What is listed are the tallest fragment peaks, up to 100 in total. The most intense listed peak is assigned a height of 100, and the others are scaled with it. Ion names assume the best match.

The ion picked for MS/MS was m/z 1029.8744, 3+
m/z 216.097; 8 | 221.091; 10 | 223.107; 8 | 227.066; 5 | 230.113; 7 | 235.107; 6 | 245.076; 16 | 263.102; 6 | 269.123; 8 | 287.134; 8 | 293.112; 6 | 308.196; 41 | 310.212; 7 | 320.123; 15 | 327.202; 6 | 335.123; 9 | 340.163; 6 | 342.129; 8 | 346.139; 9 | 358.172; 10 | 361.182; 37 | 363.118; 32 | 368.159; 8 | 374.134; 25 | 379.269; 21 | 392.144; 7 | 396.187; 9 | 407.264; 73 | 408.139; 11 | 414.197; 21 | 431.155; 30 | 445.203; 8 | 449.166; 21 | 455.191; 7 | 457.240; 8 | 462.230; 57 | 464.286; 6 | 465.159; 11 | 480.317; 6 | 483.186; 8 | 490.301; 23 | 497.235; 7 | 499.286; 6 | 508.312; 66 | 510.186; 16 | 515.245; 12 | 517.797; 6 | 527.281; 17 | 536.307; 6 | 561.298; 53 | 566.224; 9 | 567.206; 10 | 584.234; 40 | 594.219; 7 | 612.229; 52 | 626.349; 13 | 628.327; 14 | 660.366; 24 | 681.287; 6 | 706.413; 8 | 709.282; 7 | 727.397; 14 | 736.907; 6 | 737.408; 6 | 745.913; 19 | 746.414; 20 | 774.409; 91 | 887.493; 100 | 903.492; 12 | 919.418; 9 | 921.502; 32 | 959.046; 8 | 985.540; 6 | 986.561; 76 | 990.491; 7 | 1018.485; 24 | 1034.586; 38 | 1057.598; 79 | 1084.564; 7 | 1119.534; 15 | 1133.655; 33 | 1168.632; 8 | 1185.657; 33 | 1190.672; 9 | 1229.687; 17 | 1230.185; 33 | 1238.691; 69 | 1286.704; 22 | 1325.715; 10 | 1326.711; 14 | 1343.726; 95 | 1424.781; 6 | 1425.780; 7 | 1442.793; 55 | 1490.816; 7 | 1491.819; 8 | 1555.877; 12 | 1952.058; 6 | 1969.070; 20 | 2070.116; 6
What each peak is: y3 +GER = 361.182 | y4 +T = 462.230 | y5 +V = 561.298 | y6 +V = 660.366 | y7 +N = 774.409 | y8 +L = 887.493 | y9 +V = 986.561 | y10 +A = 1057.598 | y11 +Q = 1185.657 | y12 +T = 1286.704 | y13 +G = 1343.726 | y14 +V = 1442.793 | y15 +I = 1555.877 | y19 = 1969.070 | y20 +T = 2070.116 | y24 2+ = 1238.691 | b2 +ED = 245.076 | b3 +F = 392.144 | b4 +G = 449.166 | b5 +Y = 612.229 | b6 +P = 709.282 | b8 +PL = 919.418 | b9 +V = 1018.485 | b10 +T = 1119.534 | y2-NH3 = 287.134 | y4-NH3 = 445.203 | y4-NH3 2+ = 223.107 | y11-NH3 = 1168.632 | y13-H2O = 1325.715 | y14-H2O = 1424.781 | y24-H2O 2+ = 1229.687 | y24-NH3 2+ = 1230.185 | b2-H2O = 227.066 | b3-H2O = 374.134 | b4-H2O = 431.155 | b5-H2O = 594.219 | a5 = 584.234 | a6 = 681.287 | a9 = 990.491 | internal SQ = 216.097 | internal GY = 221.091 | internal TQ = 230.113 | internal DF-CO = 235.107 | internal DF = 263.102 | internal PPL = 308.196 | internal PLV = 310.212 | internal DFG = 320.123 | internal VLN = 327.202 | internal GTQA = 358.172 | internal FGY = 368.159 | internal PPLV = 407.264 | internal PTSQ = 414.197 | internal DFGY = 483.186 | internal PPLVT = 508.312 | internal PTSQI = 527.281 | internal PTSQIV = 626.349 | y13-H2O isotope = 1326.711 | y14-H2O isotope = 1425.780
Putative IDs:
1. EDFGYPPLVTPTSQIVGTQAVLNVVTGER [0.99]
Modified residues: none
Calculated mass: 3086.5924 Da
Precursor mass error: +2.9 ppm
Explained intensity: 75%
Bond coverage: 21 of 28
From protein: Conserved carboxylase region (Cthe_0701, A3DDA7)
Protein's organism: Acetivibrio thermocellus
Order not shown by the fragments: E1-D2, P7-L8, P11-Q14, G27-R29

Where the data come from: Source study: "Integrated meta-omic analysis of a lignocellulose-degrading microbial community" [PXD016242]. Experimental condition: organism: SEM1b microbial consortium (Ruminiclostridium thermocellum, Coprothermobacter proteolyticus, Methanothermobacter thermautotrophicus and others); material: cells from culture; medium: spruce cellulose medium; time: 18 h. Enzymatic digestion was performed using trypsin. Mass spectrometer: Q Exactive. Fragmentation method: HCD.